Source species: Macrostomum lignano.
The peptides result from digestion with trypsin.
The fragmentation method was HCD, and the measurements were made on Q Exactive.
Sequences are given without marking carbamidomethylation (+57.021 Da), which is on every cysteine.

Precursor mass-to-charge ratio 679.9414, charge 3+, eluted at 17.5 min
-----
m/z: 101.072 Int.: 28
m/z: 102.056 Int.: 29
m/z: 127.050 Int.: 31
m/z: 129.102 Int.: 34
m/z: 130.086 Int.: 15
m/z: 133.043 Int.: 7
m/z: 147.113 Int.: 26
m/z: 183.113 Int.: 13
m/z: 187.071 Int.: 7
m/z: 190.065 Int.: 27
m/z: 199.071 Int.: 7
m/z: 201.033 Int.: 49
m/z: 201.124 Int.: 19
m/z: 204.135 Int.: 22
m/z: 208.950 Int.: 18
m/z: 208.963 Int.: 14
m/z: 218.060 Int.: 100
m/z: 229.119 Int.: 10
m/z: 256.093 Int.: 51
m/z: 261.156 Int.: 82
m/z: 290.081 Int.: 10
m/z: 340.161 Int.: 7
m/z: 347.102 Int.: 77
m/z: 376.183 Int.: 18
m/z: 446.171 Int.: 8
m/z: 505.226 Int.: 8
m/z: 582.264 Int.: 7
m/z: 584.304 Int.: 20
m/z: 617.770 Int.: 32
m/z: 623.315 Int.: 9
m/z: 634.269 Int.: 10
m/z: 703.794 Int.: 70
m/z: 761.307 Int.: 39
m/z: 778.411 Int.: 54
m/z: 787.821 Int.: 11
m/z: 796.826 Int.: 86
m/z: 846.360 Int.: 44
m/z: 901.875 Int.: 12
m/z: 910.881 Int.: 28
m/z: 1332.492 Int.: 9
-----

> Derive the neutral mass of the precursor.
2036.802 Da, i.e. (m/z − 1.00728) × 3.

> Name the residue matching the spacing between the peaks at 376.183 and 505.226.
With a residue mass of 129.043, glutamate (E) matches the gap of 129.043.

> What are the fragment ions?
147.11: y(1)+ +K | 204.14: y(2)+ +G | 261.16: y(3)+ +G | 376.18: y(4)+ +D | 505.23: y(5)+ +E | 634.27: y(6)+ +E | 617.77: y(12)++ | 703.79: y(14)++ +GD | 761.31: y(15)++ +D | 796.83: y(16)++ +A | 846.36: y(17)++ +V | 910.88: y(18)++ +E | 218.06: b(2)+ +GC | 347.10: b(3)+ +E | 446.17: b(4)+ +V | 129.10: y(1)-H2O+ | 130.09: y(1)-NH3+ | 787.82: y(16)-H2O++ | 901.88: y(18)-H2O++ | 190.07: a(2)+ | 187.07: AD internal | 201.12: EV-CO internal | 229.12: EV internal | 290.08: CE internal | 102.06: immonium E | 133.04: immonium C(cam)

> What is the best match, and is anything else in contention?
GCEVADGDNGTGRDEEDGGK
Estimated probability: 0.99
Not ruled out: none in contention

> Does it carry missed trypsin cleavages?
The peptide has 1, after R13.